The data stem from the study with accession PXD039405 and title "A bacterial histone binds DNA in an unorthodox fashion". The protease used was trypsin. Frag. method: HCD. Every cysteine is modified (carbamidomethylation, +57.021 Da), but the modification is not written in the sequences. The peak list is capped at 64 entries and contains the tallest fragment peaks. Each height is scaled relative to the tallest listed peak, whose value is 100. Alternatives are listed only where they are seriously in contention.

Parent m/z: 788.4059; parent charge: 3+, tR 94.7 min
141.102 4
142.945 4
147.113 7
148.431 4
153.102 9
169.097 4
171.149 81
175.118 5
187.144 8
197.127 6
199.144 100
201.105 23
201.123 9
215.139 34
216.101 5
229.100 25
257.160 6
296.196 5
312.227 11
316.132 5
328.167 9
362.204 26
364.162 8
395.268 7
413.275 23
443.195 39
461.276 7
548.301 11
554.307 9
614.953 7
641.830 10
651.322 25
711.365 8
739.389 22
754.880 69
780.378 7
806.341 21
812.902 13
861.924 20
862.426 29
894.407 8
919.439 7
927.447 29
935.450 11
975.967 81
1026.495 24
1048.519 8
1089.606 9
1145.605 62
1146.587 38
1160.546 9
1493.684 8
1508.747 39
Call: VVITPMVDPEHPLSHYSVSQK
Probability: 99%
Other candidates: none
Modifications: none
Formula: C106H167N27O32S
Share of listed intensity explained: 78%
Cleavages seen: 14 of 20
Protein's organism: Bdellovibrio bacteriovorus
Observed mass: 2362.196 Da
Residues whose order the peaks leave open: V7-D8, P9-E10, P12-L13, S14-H15, S19-Q20
Fragment annotation: 147.113 is y1, 362.204 is y3, 461.276 is y4, 548.301 is y5, 711.365 is y6, 935.450 is y8, 1145.605 is y10, 641.830 is y11^2, 1508.747 is y13, 754.880 is y13^2, 861.924 is y15^2, 927.447 is y16^2, 975.967 is y17^2, 1026.495 is y18^2, 199.144 is b2, 312.227 is b3, 413.275 is b4, 257.160 is y2-H2O, 395.268 is b4-H2O, 171.149 is a2, 187.144 is internal-IT-CO, 197.127 is internal-IT-H2O, 201.105 is internal-PM-CO, 201.123 is internal-LS, 215.139 is internal-IT, 229.100 is internal-PM, 328.167 is internal-PMV, 364.162 is internal-PEH, 443.195 is internal-PMVD, 862.426 is y15^2 iso1